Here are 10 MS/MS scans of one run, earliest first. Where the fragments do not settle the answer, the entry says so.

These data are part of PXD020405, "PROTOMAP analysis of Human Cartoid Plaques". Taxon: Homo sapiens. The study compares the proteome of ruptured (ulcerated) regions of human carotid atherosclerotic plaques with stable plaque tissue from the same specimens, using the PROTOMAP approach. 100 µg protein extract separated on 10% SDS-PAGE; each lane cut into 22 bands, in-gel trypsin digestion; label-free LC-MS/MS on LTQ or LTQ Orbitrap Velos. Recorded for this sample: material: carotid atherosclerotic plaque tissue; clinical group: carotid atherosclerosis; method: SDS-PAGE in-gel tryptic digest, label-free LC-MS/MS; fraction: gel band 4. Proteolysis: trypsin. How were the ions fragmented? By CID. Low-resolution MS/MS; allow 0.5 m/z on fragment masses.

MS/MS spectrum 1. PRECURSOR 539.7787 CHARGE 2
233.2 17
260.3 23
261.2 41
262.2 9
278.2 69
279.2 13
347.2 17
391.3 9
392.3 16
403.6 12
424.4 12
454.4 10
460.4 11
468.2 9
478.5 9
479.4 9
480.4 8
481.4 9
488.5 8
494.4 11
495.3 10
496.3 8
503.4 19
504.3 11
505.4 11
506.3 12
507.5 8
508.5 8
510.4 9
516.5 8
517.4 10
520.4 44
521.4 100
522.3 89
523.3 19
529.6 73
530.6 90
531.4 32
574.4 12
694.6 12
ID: none found

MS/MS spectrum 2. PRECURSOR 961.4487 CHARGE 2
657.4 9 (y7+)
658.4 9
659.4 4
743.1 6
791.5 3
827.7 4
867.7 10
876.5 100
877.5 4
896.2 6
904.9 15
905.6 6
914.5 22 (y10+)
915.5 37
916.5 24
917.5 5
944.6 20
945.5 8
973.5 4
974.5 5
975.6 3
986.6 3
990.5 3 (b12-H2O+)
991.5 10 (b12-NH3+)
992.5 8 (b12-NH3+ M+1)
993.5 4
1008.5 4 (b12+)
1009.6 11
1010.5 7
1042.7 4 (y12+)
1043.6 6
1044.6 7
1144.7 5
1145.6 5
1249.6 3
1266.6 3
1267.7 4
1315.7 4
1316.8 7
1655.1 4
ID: DGPP(+15.99)GPAGNTGAP(+15.99)GSP(+15.99)GVSGPK
Chance of being right: 0.30

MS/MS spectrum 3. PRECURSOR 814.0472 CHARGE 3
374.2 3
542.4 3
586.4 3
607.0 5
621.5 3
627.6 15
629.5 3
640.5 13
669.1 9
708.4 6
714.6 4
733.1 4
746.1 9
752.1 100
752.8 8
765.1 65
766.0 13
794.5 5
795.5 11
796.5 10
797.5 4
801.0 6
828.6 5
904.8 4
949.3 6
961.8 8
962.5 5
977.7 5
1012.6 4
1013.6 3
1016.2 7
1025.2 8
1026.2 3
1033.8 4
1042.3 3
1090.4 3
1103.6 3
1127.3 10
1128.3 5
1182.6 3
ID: not identified

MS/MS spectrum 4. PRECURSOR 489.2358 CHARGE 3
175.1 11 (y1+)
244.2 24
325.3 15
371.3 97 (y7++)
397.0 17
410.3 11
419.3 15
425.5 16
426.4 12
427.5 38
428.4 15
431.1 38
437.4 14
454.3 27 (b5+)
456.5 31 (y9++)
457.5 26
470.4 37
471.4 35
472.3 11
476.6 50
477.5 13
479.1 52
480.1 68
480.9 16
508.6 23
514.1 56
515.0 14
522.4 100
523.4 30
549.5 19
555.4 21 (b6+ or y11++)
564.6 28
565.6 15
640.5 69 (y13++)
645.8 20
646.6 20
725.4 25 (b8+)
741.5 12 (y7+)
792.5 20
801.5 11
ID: GEP(+15.99)GPTGLP(+15.99)GPP(+15.99)GER
Chance of being right: 0.30

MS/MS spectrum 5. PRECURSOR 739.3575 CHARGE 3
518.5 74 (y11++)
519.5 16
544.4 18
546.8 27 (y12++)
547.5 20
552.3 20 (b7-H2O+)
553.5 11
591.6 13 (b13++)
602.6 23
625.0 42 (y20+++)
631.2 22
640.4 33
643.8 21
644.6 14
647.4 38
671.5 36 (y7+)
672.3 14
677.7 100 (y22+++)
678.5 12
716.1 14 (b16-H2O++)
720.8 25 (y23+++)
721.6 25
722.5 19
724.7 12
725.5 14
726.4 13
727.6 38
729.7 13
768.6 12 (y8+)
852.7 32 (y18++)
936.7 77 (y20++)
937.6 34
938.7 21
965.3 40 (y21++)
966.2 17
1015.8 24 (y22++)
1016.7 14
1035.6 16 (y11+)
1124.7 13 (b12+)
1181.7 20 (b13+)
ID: GETGPAGRP(+15.99)GEVGPP(+15.99)GPP(+15.99)GPAGEK
Chance of being right: 0.35

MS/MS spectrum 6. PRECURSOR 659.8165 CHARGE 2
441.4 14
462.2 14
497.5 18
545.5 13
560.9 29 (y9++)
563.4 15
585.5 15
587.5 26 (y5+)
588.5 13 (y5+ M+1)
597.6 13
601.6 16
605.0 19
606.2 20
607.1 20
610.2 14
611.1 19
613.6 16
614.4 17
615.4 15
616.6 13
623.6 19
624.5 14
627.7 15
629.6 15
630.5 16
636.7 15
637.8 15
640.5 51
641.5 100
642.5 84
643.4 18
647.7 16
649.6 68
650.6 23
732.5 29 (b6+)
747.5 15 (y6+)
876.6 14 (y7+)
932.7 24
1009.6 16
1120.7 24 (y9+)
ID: VVN(+0.98)EEC(+57.02)PTITR
Chance of being right: 0.95
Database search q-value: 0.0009 | Protein match: Adipocyte enhancer-binding protein 1 (AEBP1, Q8IUX7) | Species: Homo sapiens

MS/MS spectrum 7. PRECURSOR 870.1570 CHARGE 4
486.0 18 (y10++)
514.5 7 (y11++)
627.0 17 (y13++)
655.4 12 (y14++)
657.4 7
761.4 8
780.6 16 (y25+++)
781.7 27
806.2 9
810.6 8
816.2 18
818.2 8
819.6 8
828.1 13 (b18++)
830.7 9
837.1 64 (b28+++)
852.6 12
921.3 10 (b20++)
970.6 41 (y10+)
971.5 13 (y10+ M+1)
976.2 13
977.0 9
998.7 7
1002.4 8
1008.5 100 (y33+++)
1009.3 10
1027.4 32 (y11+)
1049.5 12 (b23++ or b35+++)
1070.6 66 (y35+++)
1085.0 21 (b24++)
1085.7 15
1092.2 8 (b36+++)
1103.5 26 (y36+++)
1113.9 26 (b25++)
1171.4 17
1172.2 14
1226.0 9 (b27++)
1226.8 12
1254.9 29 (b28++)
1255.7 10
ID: GLVGEP(+15.99)GP(+15.99)AGSKGESGNKGEP(+15.99)GSAGPQGPP(+15.99)GPSGEEGK
Chance of being right: 0.35

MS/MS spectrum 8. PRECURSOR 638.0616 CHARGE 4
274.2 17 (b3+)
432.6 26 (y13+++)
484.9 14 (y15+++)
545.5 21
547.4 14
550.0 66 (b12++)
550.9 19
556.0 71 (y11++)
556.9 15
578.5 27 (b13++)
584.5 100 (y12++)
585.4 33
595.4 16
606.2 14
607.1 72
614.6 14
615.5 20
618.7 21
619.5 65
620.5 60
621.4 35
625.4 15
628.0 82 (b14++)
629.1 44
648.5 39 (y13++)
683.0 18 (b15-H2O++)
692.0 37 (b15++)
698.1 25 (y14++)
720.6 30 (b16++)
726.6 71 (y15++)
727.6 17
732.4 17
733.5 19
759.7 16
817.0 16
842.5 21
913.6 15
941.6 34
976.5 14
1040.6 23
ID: GDTGAKGEP(+15.99)GP(+15.99)VGVQGPP(+15.99)GPAGEEGKR
Chance of being right: 0.30

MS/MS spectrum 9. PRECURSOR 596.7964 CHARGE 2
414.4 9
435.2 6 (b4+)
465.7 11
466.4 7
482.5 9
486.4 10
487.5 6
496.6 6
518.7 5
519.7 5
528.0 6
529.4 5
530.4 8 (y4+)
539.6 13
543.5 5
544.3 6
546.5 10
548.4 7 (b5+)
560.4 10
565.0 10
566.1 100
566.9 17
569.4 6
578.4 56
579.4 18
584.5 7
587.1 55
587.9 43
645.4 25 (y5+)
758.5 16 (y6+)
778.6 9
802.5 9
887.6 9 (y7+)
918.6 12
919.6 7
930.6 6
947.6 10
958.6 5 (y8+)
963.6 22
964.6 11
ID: M(+15.99)SAEIN(+0.98)EIIR
Chance of being right: 0.95
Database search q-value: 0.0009 | Protein match: Vinculin (VCL, P18206) | Species: Homo sapiens

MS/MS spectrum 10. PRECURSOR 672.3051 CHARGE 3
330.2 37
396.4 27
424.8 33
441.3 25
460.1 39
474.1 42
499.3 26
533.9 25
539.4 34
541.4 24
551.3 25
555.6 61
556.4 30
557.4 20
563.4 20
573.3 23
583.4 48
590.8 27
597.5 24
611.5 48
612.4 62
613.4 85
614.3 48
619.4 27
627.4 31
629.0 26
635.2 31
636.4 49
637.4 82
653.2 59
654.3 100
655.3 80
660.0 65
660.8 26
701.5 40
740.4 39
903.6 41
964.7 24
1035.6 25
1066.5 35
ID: no peptide assigned